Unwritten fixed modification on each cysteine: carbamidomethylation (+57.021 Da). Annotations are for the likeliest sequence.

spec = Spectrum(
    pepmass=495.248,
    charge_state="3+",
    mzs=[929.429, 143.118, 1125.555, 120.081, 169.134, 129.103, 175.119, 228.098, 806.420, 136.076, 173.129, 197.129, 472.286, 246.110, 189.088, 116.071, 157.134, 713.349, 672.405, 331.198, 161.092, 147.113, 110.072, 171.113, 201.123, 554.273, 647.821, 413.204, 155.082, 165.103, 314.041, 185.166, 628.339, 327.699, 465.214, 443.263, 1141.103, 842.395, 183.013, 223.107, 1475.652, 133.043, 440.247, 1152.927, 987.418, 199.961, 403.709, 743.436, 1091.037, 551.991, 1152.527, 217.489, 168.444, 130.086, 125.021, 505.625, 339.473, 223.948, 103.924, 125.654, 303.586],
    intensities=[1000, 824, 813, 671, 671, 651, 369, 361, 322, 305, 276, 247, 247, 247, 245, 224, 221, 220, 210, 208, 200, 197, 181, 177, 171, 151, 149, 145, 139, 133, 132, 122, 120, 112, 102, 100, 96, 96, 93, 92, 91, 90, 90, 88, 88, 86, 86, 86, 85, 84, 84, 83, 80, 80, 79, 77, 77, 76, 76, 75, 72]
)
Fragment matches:
ion	m/z
y7	929.429
y9	1125.555
y1	175.119
b3-H2O	228.098
b3	246.110
b2	189.088
y5	713.349
a2	161.092
immonium H	110.072
y9-H2O++	554.273
internal PVSE	413.204
y7++	465.214
y6	842.395
immonium C(cam)	133.043
First choice: TSGIPVSEICQHR (prob. 99%)
Elemental formula: C61H102N20O21S; Calculated mass: 1482.7249 Da; Matched intensity: 33%; Bonds covered: 7 of 12; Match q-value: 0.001; Order taken from the database: T1-S2, P5-V6, I9-H12

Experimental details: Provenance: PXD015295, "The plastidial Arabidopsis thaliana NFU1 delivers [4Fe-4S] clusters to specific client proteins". The analysed material came from Arabidopsis thaliana. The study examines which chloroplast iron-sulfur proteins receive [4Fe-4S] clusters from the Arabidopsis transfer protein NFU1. The sample: material: seedlings; time: 14 days; extract: anti-GFP co-immunoprecipitate. The proteins underwent trypsin digestion. Tandem mass spectra were obtained on Q Exactive. Fragment m/z values are singly charged equivalents where a charge could be assigned, and as recorded otherwise.